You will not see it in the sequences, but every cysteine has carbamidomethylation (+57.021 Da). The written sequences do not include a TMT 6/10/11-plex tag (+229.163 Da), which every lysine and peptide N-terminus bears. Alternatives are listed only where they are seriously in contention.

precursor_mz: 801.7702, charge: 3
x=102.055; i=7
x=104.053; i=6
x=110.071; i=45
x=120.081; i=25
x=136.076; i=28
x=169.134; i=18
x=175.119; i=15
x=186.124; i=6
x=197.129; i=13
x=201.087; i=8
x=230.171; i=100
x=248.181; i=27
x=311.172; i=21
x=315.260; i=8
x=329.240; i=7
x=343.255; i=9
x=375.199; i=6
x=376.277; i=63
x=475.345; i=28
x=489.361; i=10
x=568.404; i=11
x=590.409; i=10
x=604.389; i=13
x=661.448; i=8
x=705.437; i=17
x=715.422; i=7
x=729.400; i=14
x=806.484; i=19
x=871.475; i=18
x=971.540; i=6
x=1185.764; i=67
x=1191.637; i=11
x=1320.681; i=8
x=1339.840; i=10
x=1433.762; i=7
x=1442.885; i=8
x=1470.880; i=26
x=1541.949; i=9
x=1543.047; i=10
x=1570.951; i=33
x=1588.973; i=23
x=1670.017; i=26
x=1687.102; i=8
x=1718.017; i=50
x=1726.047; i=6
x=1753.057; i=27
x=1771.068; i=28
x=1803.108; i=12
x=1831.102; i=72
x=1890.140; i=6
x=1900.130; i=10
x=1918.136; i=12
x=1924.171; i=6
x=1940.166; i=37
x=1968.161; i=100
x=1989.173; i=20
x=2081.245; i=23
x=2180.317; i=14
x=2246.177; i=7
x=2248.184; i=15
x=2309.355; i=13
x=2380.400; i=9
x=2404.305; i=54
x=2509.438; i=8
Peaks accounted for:
ion	m/z
tag ion	230.17
b7	871.48
y1	175.12
b5	729.40
y9	1191.64
b1	343.26
a1	315.26
y10	1320.68
y11	1433.76
immonium E	102.06
y3	375.20
immonium M	104.05
Shortlist:
1. IGEAEAAVIEAMGKAEAER	0.90
Mods: only the fixed ones
Elemental formula: C97[13C]8H177N25[15N]2O34S
Error: +0.3 ppm
Backbone bonds with an ion: 8 of 18
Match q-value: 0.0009
Protein: Flotillin-2 (FLOT2, Q14254)
Protein positions: 322-340
Species: Homo sapiens
Observed mass: 2402.289 Da

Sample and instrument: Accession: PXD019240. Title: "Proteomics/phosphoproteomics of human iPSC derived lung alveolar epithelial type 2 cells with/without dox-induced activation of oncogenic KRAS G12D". Sample: Homo sapiens. Recorded for this sample: strain: iPSC line with NKX2-1 GFP and SFTPC tdTomato reporters; material: iPSC-derived alveolar epithelial type 2 cells; genotype: doxycycline-inducible KRAS G12D in AAVS1; extract: whole proteome; tmt mix: doxycycline vs vehicle. Digestion: trypsin. The instrument was Q Exactive HF-X. The peak lists were processed by MaxQuant, which moves fragments of known charge to their 1+ m/z.